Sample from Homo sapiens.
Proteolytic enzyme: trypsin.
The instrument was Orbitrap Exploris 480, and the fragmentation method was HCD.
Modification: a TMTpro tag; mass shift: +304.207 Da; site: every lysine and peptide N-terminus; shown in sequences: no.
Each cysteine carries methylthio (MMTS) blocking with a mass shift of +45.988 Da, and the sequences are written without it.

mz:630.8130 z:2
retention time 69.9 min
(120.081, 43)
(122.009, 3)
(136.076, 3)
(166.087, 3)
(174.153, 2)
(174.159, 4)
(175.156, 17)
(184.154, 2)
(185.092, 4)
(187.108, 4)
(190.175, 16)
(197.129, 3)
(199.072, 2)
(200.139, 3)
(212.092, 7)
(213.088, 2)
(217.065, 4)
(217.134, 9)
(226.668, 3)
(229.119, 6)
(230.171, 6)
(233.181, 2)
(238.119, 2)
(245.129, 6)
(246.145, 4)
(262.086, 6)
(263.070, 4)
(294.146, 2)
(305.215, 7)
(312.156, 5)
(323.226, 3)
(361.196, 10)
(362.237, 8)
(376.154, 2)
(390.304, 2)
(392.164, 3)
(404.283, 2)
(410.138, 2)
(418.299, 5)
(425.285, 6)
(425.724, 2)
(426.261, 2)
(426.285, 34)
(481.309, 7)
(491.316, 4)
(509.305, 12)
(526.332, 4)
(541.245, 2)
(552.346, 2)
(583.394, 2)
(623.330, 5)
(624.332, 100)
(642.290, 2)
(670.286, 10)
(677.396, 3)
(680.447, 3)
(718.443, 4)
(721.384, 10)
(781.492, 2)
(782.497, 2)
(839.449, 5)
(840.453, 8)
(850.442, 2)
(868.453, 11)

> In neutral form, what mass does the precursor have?
The m/z less the proton mass (1.00728), all multiplied by 2, is 1259.611 Da.

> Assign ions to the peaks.
* 246.15 = y2+
* 362.24 = b1+
* 509.31 = b2+
* 624.33 = b3+
* 721.38 = b4+
* 868.45 = b5+
* 229.12 = y2-NH3+
* 376.15 = y3-NH3+
* 850.44 = b5-H2O+
* 481.31 = a2+
* 840.45 = a5+
* 185.09 = DP-CO internal
* 213.09 = DP internal
* 217.13 = PF-CO internal
* 245.13 = PF internal
* 262.09 = M(+15.99)N internal
* 392.16 = PFM(+15.99) internal
* 120.08 = imm F
* 305.22 = whole tag

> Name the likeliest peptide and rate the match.
GFDPFM(+15.99)NL (very high, 99%)

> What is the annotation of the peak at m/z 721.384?
What appears at m/z 721.384 is b4+, namely the first 4 residues (GFDP), charge 1+.

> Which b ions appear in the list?
b1, b2, b3, b4 and b5.

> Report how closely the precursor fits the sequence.
The theoretical value, m/z 630.8163, yields a relative error of -5.3 ppm.

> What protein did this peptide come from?
Putative small nuclear ribonucleoprotein G-like protein 15 (SNRPGP15, A8MWD9), residues 33 to 40; number of other genes with the same peptide: 1.